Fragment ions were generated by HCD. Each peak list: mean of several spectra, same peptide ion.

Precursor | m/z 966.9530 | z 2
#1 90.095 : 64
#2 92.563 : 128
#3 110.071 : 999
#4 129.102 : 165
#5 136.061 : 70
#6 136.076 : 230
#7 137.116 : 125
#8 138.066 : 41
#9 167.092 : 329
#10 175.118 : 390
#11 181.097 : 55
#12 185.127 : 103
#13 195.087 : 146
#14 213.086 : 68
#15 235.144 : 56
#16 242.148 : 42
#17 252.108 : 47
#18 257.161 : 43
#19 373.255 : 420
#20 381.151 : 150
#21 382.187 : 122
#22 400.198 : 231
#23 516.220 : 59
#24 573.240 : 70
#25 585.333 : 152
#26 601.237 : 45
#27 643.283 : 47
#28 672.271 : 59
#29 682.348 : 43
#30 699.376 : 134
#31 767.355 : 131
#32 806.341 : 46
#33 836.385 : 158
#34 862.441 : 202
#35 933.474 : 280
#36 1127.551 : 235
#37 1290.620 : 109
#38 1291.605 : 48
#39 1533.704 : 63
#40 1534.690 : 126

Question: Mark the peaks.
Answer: y1 +R 175.12, y3 +VV 373.26, y5 +PD 585.33, y6 +N 699.38, y7 +Y 862.44, y8 +A 933.47, y9 +H[Carbamidomethyl] 1127.55, y10 +Y 1290.62, y13 +GGE 1533.70, y13^2+ 767.36, b3 +YVH 400.20, b6 +GGE 643.28, b7 +Y 806.34, y2-NH3 257.16, y6-NH3 682.35, b3-H2O 382.19, a2 235.14, internal HG-CO 167.09, internal HG 195.09, internal PD 213.09, internal HGG 252.11, internal HGGE 381.15, immonium H 110.07, immonium Y 136.08, y10 isotope 1291.61

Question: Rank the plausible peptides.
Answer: YVHGGEYH[Carbamidomethyl]AYNPDVVR
ID confidence: firm, 99%

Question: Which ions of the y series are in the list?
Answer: y1, y3, y5, y6, y7, y8, y9, y10 and y13.